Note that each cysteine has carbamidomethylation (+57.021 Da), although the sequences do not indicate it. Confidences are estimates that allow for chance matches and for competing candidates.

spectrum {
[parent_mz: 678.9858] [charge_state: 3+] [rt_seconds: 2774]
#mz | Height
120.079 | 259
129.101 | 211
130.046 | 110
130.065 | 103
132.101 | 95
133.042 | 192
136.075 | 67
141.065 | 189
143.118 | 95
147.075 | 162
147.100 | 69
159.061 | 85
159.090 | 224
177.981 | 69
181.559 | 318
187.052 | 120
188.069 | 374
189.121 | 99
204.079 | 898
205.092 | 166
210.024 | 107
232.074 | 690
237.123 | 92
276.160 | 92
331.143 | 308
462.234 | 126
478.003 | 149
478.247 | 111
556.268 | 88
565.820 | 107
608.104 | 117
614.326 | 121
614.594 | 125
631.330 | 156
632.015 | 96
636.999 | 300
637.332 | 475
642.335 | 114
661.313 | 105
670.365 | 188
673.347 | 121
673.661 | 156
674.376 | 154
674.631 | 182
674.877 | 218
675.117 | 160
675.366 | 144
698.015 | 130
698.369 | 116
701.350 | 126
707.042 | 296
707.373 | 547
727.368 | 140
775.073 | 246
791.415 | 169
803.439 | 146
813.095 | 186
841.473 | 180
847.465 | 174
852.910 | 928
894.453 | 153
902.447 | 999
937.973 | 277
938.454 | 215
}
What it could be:
1) CAVGEQELRKCNQWSGL | high, 99%
Elemental formula: C84H135N27O28S2
Error: -2.7 ppm
Matched intensity: 37%
Bonds covered: 8 of 16
Taxon: Homo sapiens
Stretches of unproven order: G4-E7, L8-Q13
Annotated peaks: [(902.45, "y15(2+)"), (852.91, "y14(2+)"), (204.08, "a2"), (232.07, "b2"), (331.14, "b3"), (937.97, "y16(2+)"), (159.09, "W immonium"), (133.04, "a1"), (631.33, "y10(2+)"), (462.23, "y4"), (189.12, "y2"), (132.10, "y1"), (276.16, "y3")]

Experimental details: The sample originates from Homo sapiens. Sample conditions: material: tear fluid; extract: endogenous peptides (10 kDa filtrate). Digestion protocol: none (no protease). Acquisition details: instrument Orbitrap Eclipse, fragmentation HCD.